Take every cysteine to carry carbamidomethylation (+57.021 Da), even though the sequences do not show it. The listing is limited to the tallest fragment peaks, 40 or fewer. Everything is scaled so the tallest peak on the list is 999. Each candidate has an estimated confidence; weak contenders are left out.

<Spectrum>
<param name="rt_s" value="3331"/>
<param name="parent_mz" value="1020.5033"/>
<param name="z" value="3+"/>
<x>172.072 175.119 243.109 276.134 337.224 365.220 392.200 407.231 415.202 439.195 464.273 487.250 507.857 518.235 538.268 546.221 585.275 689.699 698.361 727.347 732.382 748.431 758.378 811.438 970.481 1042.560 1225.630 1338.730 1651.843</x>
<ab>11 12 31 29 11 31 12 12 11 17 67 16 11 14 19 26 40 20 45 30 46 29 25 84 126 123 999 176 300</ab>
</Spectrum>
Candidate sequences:
1) NGAYTGEVSADMLVNAQIPW[Dioxidation]VILGHSER (0.40)
2) anything else (0.60)
Measured neutral mass: 3058.488 Da
Fragment ions: 1225.630 (y10) | 1651.843 (y14) | 1338.730 (y11) | 811.438 (y7) | 698.361 (y6) | 585.275 (y5) | 243.109 (b3) | 175.119 (y1) | 172.072 (b2)

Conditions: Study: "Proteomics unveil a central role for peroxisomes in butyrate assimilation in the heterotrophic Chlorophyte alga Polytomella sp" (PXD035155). The sample comes from Polytomella sp. SAG 198.80. Sample conditions: strain: SAG 198.80; material: cells; medium: HBP medium with butyrate (1 gC/L); time: exponential growth phase. Proteins were proteolysed with trypsin. Spectrometer: Q Exactive HF.